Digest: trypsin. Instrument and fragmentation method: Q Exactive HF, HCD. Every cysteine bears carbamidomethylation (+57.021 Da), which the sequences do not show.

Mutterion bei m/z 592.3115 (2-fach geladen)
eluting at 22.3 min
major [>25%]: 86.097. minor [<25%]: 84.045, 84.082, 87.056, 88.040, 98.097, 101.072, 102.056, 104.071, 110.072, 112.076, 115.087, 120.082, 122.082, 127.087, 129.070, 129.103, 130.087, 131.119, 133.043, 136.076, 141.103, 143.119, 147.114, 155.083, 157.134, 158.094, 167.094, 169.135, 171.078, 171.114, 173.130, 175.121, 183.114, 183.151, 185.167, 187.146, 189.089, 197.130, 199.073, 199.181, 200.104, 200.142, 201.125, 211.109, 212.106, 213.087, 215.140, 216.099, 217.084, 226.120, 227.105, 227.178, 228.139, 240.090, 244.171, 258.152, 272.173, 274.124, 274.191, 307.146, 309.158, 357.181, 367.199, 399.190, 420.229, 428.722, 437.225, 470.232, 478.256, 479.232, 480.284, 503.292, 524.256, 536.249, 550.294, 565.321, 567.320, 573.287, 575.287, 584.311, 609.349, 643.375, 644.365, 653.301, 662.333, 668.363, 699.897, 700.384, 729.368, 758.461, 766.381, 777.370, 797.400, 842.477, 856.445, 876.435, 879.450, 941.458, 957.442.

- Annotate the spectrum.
  147.114 y(1)
367.199 y(3)
480.284 y(4)
567.320 y(5)
668.363 y(6)
797.400 y(7)
957.442 y(8)
479.232 y(8)++
227.178 b(2)
129.103 y(1)-H2O
130.087 y(1)-NH3
550.294 y(5)-NH3
199.181 a(2)
84.045 immonium E-H2O
84.082 immonium K-NH3
86.097 immonium L/I
102.056 immonium E
133.043 immonium C(cam)
136.076 immonium Y

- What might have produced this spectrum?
  LLCETSLGYK - 0.99

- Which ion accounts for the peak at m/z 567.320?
  The annotation at m/z 567.320 is y(5), which stands for the last 5 residues (SLGYK), charge 1+.

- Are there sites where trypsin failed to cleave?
  Count: 0.

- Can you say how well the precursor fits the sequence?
  The calculated m/z equals 592.3050; accordingly, the error equals +11.0 ppm.

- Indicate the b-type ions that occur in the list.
  b2.